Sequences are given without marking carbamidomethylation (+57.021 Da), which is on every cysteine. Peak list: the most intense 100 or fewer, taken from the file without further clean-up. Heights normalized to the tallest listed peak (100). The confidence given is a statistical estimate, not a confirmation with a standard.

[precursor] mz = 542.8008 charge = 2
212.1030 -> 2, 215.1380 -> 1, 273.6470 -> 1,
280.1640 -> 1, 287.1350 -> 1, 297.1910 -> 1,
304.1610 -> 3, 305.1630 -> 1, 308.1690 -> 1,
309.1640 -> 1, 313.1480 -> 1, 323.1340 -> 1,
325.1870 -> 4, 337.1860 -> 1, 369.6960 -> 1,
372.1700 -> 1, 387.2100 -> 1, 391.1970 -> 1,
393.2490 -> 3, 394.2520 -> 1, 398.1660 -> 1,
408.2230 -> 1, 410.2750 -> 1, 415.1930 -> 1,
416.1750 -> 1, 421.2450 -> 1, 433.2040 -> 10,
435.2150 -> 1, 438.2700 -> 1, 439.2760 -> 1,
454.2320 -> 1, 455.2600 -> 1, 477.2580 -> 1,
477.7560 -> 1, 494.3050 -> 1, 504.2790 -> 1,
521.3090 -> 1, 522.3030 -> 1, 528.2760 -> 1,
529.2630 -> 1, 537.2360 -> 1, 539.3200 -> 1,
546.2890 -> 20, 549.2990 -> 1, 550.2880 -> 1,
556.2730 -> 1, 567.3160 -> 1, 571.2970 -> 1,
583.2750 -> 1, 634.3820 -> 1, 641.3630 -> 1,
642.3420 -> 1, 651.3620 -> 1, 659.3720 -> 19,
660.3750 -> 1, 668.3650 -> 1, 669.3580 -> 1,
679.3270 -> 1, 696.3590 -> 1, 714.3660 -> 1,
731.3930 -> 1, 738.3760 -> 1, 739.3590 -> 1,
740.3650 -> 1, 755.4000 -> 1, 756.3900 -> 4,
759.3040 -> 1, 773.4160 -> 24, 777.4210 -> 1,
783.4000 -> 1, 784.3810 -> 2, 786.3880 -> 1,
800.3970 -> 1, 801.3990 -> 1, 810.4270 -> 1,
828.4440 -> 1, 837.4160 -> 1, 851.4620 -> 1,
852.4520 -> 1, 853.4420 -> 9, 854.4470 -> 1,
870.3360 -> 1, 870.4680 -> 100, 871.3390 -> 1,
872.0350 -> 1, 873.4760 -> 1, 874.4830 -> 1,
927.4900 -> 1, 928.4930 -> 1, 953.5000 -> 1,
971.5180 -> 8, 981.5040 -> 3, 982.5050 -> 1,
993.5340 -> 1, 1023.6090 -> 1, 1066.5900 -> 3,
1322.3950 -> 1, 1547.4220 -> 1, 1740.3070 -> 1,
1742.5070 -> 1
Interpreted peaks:
ion	m/z
y2	304.16
y3	433.20
y4	546.29
y4^2+	273.65
y5	659.37
y6	773.42
y6^2+	387.21
y7	870.47
y8	971.52
b2	215.14
b5	539.32
y2-NH3	287.14
y3-H2O	415.19
y3-NH3	416.18
y4-H2O	528.28
y4-NH3	529.26
y5-H2O	641.36
y5-NH3	642.34
y6-H2O	755.40
y6-NH3	756.39
y7-H2O	852.45
y7-NH3	853.44
y8-H2O	953.50
y8-H2O^2+	477.26
b4-H2O	408.22
b5-H2O	521.31
internal PN	212.10
internal TPN	313.15
internal PNI	325.19
internal PNII	438.27
internal PNIIE	567.32
internal PNIIEE	696.36
y2 M+1	305.16
internal PNII M+1	439.28
y5 M+1	660.38
y7-NH3 M+1	854.45
Assignment: LTPNIIEER (prob. 99%)
Chemical formula: C47H81N13O16; Explained intensity: 88%; Bonds covered: 7 of 8; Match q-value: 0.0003; Taxon: Flavobacterium johnsoniae; Peptide ends: one end was not made by the enzyme; Residues whose order the peaks leave open: E8-R9

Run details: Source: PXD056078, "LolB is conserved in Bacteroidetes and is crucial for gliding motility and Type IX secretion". The analysed material came from Flavobacterium johnsoniae. The sample was digested using trypsin. MS used: timsTOF Pro.